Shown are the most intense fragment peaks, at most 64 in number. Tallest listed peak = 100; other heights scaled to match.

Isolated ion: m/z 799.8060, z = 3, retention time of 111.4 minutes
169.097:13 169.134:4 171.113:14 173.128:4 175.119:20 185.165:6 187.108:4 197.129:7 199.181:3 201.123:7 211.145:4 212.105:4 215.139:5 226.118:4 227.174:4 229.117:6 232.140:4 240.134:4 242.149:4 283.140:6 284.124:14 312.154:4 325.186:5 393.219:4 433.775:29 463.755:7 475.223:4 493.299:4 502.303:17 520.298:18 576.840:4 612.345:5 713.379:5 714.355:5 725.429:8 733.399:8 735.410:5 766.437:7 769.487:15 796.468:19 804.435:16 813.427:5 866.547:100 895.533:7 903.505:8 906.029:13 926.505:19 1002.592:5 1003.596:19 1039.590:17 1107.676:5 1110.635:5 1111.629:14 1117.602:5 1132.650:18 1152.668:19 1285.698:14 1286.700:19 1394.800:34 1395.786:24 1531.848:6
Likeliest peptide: RQGLSGDVLLLLEHPPILTLGR [high]
PTMs: none
Chemical formula: C108H185N31O30
Error: +2.4 ppm
Intensity explained: 61%
Backbone bonds with an ion: 11 of 21
Protein match: Octanoyltransferase (lipB, Q9X6X4)
Location: 29-50
Measured neutral mass: 2396.396 Da
Ions assigned: 171.11 (int GL) | 173.13 (int LS-CO) | 175.12 (y1) | 197.13 (int LT-H2O) | 199.18 (int LL-CO) | 201.12 (int LS) | 211.15 (int PI) | 215.14 (int LT) | 227.17 (int LL) | 232.14 (y2) | 433.78 (y8 2+) | 463.76 (b9 2+) | 493.30 (y9-H2O 2+) | 502.30 (y9 2+) | 520.30 (b10 2+) | 576.84 (b11 2+) | 714.36 (b7) | 766.44 (b14 2+) | 769.49 (y7) | 813.43 (b8) | 866.55 (y8) | 926.51 (b9) | 1003.60 (y9) | 1039.59 (b10) | 1132.65 (y10) | 1152.67 (b11) | 1394.80 (b13) | 1531.85 (b14)

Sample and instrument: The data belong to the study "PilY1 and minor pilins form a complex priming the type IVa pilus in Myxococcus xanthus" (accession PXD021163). Sampled organism(s): Myxococcus xanthus DK 1622. The study asks how PilY1 and four minor pilins contribute to type IVa pilus extension in Myxococcus xanthus. Label-free proteomics was used on whole-cell extracts of cells grown on CTT agar and on pull-downs of tagged PilY1.3 or PilW3 against tagged GFP controls, to find interaction partners within the pilus machine. Sample details: strain: DK1622 derivative. The enzyme used for digestion was trypsin. Acquisition was done on Q Exactive.